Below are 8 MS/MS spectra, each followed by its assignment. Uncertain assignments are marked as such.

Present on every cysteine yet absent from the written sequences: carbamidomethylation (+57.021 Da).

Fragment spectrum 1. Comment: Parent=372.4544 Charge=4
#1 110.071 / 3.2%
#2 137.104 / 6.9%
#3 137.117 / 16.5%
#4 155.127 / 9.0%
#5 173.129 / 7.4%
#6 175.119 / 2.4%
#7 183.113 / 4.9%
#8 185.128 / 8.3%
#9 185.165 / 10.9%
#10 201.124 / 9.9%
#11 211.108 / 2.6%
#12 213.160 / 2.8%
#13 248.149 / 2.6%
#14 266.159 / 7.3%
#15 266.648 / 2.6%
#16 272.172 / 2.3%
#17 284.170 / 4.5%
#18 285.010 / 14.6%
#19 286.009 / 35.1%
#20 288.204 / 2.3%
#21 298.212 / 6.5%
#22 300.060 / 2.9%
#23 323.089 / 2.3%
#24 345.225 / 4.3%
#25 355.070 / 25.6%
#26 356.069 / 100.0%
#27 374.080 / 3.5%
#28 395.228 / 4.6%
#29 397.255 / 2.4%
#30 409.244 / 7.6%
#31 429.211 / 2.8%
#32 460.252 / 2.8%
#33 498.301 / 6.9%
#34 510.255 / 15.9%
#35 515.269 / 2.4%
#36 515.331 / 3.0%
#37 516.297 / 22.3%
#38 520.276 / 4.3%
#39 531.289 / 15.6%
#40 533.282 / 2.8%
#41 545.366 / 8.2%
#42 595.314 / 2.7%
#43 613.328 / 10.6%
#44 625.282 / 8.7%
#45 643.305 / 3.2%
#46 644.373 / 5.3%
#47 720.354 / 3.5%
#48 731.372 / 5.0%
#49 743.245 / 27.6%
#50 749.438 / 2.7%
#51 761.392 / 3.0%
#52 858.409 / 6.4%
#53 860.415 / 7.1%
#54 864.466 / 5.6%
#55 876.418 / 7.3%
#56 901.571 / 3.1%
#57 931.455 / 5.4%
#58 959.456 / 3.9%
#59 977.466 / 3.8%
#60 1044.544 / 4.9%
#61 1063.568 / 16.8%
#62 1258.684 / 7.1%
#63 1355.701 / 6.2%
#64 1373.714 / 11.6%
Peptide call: LDLR(+10.01)DDK(+8.01)DTIEK(+8.01)
Posterior probability: 0.99
Precursor mass error: -0.0 ppm
Bond coverage: 9 of 11
Precursor neutral mass: 1485.788 Da
Fragment annotation: y1+ = 155.127 | y2+ = 284.170 | y3+ = 397.255 | y4+ = 498.301 | y5+ = 613.328 | y6+ = 749.438 | y7+ = 864.466 | y10+ = 1258.684 | y11+ = 1373.714 | y1-H2O+ = 137.117 | y2-H2O+ = 266.159 | y5-H2O+ = 595.314 | y11-H2O+ = 1355.701 | b2-H2O+ = 211.108 | b6-H2O+ = 720.354 | a2+ = 201.124

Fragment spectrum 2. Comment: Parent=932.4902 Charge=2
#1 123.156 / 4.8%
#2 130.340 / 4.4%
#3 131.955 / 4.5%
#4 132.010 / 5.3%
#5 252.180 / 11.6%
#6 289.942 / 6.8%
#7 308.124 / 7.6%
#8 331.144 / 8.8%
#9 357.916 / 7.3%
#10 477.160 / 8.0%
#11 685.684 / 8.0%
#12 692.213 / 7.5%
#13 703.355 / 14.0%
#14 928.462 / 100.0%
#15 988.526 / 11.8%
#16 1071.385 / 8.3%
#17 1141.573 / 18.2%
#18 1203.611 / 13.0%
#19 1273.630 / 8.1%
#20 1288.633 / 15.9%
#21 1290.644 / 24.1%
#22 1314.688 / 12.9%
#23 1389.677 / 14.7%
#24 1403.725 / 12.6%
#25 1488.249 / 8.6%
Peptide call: TLLFTFNVPGSGNTYPK(+8.01)
Posterior probability: 0.90
Precursor mass error: +0.0 ppm
Bond coverage: 5 of 16
Source protein: PAT complex subunit CCDC47 (CCDC47, Q96A33)
Organism: Homo sapiens
Precursor neutral mass: 1862.966 Da
Fragment annotation: y2+ = 252.180 | y9+ = 928.462 | y11+ = 1141.573 | y12+ = 1288.633 | y13+ = 1389.677

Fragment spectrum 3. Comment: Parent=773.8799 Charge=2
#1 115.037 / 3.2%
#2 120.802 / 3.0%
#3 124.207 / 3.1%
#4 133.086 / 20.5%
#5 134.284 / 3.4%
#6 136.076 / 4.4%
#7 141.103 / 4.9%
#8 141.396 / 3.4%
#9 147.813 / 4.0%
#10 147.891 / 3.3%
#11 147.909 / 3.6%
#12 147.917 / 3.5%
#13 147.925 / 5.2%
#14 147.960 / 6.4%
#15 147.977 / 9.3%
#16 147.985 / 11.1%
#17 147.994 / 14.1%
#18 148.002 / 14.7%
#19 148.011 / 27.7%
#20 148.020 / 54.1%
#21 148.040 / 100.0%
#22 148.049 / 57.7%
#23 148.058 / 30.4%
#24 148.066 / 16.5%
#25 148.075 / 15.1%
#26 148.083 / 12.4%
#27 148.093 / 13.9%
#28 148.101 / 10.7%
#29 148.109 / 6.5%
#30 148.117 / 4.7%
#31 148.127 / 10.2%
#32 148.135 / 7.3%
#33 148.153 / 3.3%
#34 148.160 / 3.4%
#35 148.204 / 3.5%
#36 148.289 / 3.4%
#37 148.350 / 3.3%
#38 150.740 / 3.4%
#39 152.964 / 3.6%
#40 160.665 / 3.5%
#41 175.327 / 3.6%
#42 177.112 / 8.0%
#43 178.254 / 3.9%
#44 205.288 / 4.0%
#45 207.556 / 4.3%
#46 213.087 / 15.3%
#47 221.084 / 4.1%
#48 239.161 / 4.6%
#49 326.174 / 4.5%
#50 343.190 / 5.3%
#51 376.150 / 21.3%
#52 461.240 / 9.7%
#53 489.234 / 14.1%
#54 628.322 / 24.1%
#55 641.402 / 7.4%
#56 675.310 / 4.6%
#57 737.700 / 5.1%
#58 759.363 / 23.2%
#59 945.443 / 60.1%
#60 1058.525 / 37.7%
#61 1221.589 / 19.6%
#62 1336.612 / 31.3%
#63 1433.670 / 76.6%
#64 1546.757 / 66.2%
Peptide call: IPDYLWMGLDGMK(+8.01)
Posterior probability: 0.99
Precursor mass error: +0.1 ppm
Bond coverage: 8 of 12
Source protein: Lanosterol synthase (LSS, P48449)
Organism: Homo sapiens
Precursor neutral mass: 1545.745 Da
Fragment annotation: y3+ = 343.190 | y6+ = 628.322 | y7+ = 759.363 | y8+ = 945.443 | y9+ = 1058.525 | y10+ = 1221.589 | y11+ = 1336.612 | y12+ = 1433.670 | b3+ = 326.174 | b4+ = 489.234 | a4+ = 461.240 | prec+ = 1546.757 | PDY internal = 376.150 | PDYLW internal = 675.310 | immonium Y = 136.076

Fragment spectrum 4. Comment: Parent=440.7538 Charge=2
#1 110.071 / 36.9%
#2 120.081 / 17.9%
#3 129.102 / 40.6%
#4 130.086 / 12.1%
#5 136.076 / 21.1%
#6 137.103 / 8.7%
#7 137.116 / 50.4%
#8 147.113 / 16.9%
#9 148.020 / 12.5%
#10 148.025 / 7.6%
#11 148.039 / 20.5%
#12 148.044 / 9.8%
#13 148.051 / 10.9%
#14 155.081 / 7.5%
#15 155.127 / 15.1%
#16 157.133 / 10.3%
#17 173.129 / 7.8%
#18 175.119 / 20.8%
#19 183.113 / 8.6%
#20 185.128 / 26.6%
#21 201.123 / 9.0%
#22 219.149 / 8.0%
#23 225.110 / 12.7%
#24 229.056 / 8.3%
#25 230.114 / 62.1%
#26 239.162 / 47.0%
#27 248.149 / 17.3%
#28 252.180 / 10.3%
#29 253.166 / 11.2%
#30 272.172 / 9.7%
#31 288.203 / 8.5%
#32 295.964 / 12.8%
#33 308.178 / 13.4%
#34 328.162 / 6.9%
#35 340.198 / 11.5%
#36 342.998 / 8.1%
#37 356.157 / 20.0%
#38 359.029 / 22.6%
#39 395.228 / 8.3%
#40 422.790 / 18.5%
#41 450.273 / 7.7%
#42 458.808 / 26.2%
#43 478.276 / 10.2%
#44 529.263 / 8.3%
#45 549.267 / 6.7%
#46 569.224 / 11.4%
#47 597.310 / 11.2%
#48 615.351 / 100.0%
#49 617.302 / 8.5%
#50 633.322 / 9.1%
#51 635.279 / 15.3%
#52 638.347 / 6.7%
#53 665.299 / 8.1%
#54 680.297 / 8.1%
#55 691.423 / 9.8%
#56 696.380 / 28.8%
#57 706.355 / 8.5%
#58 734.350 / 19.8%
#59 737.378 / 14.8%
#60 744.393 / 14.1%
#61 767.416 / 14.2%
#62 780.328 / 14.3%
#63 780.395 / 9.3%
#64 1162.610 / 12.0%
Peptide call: K(+8.01)EPGYIR(+10.01)
Posterior probability: 0.95
Precursor mass error: -0.3 ppm
Bond coverage: 3 of 6
Source protein: ATP-dependent clpX-like chaperone, mitochondrial (CLPX, O76031)
Organism: Homo sapiens
Precursor neutral mass: 879.493 Da
Fragment annotation: y1+ = 185.128 | y5+ = 615.351 | y5++ = 308.178 | y6+ = 744.393 | b6+ = 696.380 | b2-H2O+ = 248.149 | immonium Y = 136.076

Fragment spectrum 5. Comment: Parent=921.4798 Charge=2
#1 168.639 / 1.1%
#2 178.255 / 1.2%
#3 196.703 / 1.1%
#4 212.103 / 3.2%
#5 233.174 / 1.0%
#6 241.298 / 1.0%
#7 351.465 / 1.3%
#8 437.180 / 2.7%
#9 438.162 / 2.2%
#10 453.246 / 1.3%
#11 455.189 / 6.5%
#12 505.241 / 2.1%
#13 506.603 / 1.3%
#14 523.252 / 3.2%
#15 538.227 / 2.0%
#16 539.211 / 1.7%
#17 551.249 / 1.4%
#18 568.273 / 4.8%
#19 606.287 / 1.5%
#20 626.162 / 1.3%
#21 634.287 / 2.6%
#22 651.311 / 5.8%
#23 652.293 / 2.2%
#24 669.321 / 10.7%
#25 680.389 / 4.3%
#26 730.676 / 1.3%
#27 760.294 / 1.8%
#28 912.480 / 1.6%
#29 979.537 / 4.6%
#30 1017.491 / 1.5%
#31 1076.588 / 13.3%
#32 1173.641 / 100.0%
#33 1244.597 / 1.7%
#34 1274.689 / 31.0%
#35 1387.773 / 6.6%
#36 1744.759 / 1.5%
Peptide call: DGPNALTPPPTTPEWIK(+8.01)
Posterior probability: 0.90
Precursor mass error: -0.0 ppm
Bond coverage: 6 of 16
Source protein: Sodium/potassium-transporting ATPase subunit alpha-1 (ATP1A1, P05023)
Organism: Homo sapiens
Precursor neutral mass: 1840.945 Da
Fragment annotation: y5+ = 680.389 | y8+ = 979.537 | y9+ = 1076.588 | y10+ = 1173.641 | y11+ = 1274.689 | y12+ = 1387.773 | b5+ = 455.189 | b6+ = 568.273 | b7+ = 669.321 | b5-H2O+ = 437.180 | b5-NH3+ = 438.162 | b6-NH3+ = 551.249 | b7-H2O+ = 651.311 | b7-NH3+ = 652.293 | prec-H2O++ = 912.480 | PN internal = 212.103

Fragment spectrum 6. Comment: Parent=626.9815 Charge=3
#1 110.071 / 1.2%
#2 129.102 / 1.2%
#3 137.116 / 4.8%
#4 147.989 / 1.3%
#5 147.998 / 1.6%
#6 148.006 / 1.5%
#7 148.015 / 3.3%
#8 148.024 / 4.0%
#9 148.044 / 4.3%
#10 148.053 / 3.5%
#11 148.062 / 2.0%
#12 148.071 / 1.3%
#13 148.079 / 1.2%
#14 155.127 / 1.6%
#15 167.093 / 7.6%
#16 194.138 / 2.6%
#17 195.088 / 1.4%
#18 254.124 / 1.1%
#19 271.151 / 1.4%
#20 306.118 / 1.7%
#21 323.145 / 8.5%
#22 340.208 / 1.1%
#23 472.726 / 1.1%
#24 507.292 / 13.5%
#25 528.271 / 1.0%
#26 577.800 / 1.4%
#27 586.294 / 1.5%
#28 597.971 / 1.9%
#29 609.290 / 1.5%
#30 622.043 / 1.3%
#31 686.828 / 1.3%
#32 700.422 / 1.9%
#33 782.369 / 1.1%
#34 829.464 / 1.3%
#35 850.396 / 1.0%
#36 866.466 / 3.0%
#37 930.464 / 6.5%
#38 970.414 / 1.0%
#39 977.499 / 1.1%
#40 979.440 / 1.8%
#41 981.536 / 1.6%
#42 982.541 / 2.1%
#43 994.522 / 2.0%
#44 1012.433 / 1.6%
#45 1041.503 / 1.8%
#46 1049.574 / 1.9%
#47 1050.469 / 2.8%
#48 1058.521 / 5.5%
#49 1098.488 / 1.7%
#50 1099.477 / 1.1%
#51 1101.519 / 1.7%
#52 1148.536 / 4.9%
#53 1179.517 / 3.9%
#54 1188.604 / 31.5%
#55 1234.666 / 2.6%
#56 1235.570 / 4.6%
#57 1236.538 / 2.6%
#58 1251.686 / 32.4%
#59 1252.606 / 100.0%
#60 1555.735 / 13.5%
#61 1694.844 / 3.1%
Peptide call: SPGTR(+10.01)PEDEAEGK(+8.01)PPQR(+10.01)
Posterior probability: 0.90
Precursor mass error: +0.0 ppm
Bond coverage: 7 of 16
Source protein: Sodium- and chloride-dependent taurine transporter (SLC6A6, P31641)
Organism: Homo sapiens
Precursor neutral mass: 1877.923 Da
Fragment annotation: y4+ = 507.292 | y6+ = 700.422 | y7+ = 829.464 | y16+++ = 597.971 | b8+ = 850.396 | b9+ = 979.440 | b10+ = 1050.469 | b11+ = 1179.517 | b12+ = 1236.538 | b13++ = 686.828

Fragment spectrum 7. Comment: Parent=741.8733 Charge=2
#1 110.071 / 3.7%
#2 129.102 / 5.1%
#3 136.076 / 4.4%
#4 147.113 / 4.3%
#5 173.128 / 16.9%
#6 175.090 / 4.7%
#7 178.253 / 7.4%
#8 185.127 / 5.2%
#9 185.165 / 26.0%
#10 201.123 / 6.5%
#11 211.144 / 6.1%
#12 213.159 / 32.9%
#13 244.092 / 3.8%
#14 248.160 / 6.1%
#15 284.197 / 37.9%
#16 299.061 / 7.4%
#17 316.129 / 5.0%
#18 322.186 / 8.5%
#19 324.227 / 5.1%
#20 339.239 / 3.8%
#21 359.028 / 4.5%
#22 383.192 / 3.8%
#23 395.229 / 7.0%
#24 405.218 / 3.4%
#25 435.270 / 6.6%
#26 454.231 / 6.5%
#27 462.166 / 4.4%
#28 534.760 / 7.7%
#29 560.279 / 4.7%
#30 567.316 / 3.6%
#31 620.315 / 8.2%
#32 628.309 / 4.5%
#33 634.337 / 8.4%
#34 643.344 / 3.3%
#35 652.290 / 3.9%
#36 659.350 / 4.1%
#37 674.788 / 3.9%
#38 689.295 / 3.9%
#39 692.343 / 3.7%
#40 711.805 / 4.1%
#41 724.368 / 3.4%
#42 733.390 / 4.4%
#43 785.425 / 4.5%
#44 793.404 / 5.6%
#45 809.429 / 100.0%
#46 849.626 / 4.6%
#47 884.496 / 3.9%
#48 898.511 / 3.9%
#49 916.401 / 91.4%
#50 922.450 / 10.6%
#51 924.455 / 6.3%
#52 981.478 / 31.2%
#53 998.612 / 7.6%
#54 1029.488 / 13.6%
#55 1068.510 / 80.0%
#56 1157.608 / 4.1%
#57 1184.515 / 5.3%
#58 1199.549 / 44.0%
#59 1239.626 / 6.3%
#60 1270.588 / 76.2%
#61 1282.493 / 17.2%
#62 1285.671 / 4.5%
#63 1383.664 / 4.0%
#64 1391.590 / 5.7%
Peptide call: VLAMSGDPNYLHR(+10.01)
Posterior probability: 0.99
Precursor mass error: -0.3 ppm
Bond coverage: 10 of 12
Source protein: Serine/threonine-protein phosphatase 2A 65 kDa regulatory subunit A alpha isoform (PPP2R1A, P30153)
Organism: Homo sapiens
Precursor neutral mass: 1481.732 Da
Fragment annotation: y1+ = 185.127 | y2+ = 322.186 | y3+ = 435.270 | y6+ = 809.429 | y6++ = 405.218 | y7+ = 924.455 | y8+ = 981.478 | y9+ = 1068.510 | y9++ = 534.760 | y10+ = 1199.549 | y11+ = 1270.588 | y12+ = 1383.664 | y12++ = 692.343 | b2+ = 213.159 | b3+ = 284.197 | a2+ = 185.165 | immonium H = 110.071 | immonium Y = 136.076

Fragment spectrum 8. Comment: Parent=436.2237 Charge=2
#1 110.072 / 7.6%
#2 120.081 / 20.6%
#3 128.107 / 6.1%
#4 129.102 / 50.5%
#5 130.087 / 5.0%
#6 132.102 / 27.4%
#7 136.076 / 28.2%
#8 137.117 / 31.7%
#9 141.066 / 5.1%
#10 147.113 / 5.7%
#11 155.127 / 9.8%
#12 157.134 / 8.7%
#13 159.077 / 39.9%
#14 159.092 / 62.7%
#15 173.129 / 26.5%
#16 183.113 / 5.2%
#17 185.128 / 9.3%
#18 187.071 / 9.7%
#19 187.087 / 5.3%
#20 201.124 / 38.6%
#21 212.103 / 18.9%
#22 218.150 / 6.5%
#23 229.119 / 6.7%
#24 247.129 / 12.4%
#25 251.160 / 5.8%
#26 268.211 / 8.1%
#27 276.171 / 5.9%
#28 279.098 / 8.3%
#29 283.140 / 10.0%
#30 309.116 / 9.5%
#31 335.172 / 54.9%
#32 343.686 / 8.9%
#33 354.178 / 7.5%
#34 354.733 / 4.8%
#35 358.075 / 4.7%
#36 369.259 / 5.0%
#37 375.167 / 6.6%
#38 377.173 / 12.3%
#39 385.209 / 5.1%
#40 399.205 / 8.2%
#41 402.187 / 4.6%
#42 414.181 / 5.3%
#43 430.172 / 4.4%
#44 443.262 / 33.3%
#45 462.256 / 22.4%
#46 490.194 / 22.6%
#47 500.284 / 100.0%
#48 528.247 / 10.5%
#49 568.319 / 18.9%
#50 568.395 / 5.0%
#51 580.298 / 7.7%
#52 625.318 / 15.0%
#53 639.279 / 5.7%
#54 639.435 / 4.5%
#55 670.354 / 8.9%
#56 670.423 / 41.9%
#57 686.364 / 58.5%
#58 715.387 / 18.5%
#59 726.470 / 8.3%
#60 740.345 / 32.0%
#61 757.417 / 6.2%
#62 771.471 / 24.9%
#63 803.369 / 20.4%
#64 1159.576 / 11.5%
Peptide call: K(+8.01)NPNYDL
Posterior probability: 0.50
Precursor neutral mass: 870.433 Da
Fragment annotation: y1+ = 132.102 | y2+ = 247.129 | b2+ = 251.160 | b4+ = 462.256 | b5+ = 625.318 | b6+ = 740.345 | y2-H2O+ = 229.119 | immonium Y = 136.076

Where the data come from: Sample species: Homo sapiens. The study identifies proteins that interact with PD-1 in Jurkat T cells expressing Twin-Strep-tagged PD-1 after contact with SILAC heavy-labelled Raji B cells, expressing or lacking PD-L1, that present the superantigen SEE. Cells were analysed before stimulation and after 2 min of stimulation, in three independent replicates. Proteolytic enzyme: trypsin. Instrument | Orbitrap Fusion Lumos. Fragments with a clear isotope pattern were recalculated as singly charged ions.